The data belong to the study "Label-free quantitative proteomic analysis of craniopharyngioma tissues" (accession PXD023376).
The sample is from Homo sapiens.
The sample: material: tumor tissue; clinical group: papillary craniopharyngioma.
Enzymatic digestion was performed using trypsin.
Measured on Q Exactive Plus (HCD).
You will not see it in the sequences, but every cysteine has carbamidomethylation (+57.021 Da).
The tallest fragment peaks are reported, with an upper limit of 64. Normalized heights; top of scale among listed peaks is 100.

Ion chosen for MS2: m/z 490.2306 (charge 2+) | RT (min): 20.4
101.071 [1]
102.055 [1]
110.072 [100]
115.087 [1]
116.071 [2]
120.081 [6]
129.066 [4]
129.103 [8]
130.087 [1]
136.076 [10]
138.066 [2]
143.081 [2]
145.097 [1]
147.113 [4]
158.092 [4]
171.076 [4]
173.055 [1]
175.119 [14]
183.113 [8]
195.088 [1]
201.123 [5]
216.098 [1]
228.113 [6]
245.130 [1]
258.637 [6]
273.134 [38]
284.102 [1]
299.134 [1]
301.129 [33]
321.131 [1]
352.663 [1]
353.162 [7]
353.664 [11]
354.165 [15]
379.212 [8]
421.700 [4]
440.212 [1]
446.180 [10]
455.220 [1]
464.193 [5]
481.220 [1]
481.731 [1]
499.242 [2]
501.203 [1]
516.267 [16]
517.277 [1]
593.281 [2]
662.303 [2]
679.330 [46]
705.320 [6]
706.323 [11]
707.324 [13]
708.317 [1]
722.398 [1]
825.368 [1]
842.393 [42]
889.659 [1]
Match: HYYHGFR [0.99]
Modified residues: none
Elemental formula: C47H58N14O10
Monoisotopic mass: 978.4460 Da
Source protein: Mitochondrial proton/calcium exchanger protein (LETM1, O95202)
Measured neutral mass: 978.447 Da
Fragment matches: 110.07 (imm(H)), 120.08 (imm(F)), 136.08 (imm(Y)), 158.09 (y1-17), 175.12 (y1), 195.09 (int. HG), 258.64 (y4^2), 273.13 (a2), 301.13 (b2), 379.21 (y3), 421.70 (y6^2), 446.18 (b3-18), 464.19 (b3), 481.22 (precursor-18^2), 499.24 (y4-17), 516.27 (y4), 662.30 (y5-17), 679.33 (y5), 825.37 (y6-17), 842.39 (y6)